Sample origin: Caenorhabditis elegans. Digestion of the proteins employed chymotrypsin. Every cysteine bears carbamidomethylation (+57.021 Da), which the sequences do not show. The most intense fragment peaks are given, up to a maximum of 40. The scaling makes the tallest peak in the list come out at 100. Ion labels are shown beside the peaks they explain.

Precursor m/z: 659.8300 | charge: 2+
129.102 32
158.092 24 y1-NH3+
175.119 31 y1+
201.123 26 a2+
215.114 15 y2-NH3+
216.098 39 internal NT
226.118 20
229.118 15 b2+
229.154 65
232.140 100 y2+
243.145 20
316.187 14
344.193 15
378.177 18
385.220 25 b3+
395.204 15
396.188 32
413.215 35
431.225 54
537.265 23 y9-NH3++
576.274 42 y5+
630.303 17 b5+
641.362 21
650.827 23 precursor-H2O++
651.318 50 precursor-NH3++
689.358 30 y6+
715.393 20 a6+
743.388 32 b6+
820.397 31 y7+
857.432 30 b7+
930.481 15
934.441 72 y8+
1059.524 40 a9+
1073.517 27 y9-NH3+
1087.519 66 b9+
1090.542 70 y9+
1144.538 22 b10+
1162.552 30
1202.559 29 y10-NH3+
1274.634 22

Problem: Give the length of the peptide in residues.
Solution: The peptide has 11 residues.

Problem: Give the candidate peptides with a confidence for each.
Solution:
  VERNMINTEGR (0.99)

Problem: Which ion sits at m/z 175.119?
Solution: The identity of the m/z 175.119 peak is y1+: the last residue (R), charge 1+.